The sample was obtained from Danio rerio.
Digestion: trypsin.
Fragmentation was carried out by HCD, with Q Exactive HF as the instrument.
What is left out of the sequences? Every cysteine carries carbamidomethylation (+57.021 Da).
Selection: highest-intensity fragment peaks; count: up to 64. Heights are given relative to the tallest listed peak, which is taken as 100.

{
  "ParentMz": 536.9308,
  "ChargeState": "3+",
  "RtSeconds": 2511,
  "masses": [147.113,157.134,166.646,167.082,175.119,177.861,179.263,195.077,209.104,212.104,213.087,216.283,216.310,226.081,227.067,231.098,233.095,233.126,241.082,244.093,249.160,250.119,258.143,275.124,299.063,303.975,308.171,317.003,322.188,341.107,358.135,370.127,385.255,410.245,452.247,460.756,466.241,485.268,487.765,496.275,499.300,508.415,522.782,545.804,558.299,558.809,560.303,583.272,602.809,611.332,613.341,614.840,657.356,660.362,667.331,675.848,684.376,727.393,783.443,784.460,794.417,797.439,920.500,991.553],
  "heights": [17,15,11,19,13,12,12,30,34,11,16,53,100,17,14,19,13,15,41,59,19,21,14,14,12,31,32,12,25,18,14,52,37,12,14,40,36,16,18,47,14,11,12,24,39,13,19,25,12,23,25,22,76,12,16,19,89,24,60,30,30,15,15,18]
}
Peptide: EEEMVAHVANNPIR
Probability: 99%
Other candidates: nothing close
Modifications: none; Monoisotopic mass: 1607.7726 Da; Error: -1.3 ppm; Intensity explained: 38%; Bond coverage: 11 of 13; Source protein: Phosphodiesterase (pde6c, Q6P4P8); Location: 692-705; Species: Danio rerio; Order not fixed by the main ion series: P12-I13
Assigned peaks: 175.12 [y(1)], 385.26 [y(3)], 499.30 [y(4)], 613.34 [y(5)], 684.38 [y(6)], 783.44 [y(7)], 920.50 [y(8)], 460.76 [y(8)++], 991.55 [y(9)], 496.28 [y(9)++], 545.80 [y(10)++], 611.33 [y(11)++], 675.85 [y(12)++], 452.25 [y(8)-NH3++], 487.77 [y(9)-NH3++], 602.81 [y(11)-NH3++], 667.33 [y(12)-NH3++], 241.08 [b(2)-H2O], 370.13 [b(3)-H2O], 231.10 [a(2)], 308.17 [VAH internal]